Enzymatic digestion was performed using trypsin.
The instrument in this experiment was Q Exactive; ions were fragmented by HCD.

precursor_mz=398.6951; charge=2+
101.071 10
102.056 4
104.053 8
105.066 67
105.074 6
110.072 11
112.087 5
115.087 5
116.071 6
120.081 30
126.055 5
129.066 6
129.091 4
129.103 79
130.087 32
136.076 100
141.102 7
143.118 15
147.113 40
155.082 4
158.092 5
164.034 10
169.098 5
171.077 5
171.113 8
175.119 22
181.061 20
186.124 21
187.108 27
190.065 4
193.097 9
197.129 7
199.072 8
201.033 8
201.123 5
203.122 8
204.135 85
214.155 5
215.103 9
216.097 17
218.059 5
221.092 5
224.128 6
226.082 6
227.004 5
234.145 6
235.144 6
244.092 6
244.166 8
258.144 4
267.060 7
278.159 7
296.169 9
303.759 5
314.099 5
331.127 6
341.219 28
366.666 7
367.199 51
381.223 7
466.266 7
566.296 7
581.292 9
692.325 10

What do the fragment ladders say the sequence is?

With m/z 398.6951 and charge 2+, the precursor has a neutral mass of 795.376 Da.

y series from the C-terminal end, starting value H2O + H+ (19.018):
y1 147.113: +128.095 = K
y2 204.135: +57.022 = G
y3 367.199: +163.064 = Y
y4 466.266: +99.067 = V
y5 581.292: +115.026 = D
Whole peptide (MH+) minus the last y ion: 215.09 = a gap that fits N + T, or Q + S (order open)

b-ion ladder, read starting at the N-terminus, from a single proton (1.007):
b2 216.097: +215.090 = a gap that fits N + T, or Q + S (order open)
b3 331.127: +115.030 = D

From these steps alone: <gap 215.090>DVYGK.

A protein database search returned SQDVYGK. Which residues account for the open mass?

215.090: SQ, 215.091 by calculation
Peptide mass: 795.376 Da (calculated).

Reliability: almost certain, 99%
Peak assignments:
- 101.071: imm Q
- 129.103: y1-H2O
- 130.087: y1-NH3
- 136.076: imm Y
- 147.113: y1
- 186.124: y2-H2O
- 187.108: y2-NH3
- 193.097: internal YG-CO
- 199.072: b2-NH3
- 204.135: y2
- 215.103: internal DV
- 216.097: b2
- 221.092: internal YG
- 244.092: internal QD
- 314.099: b3-NH3
- 331.127: b3
- 367.199: y3
- 466.266: y4
- 581.292: y5
- 692.325: y6-NH3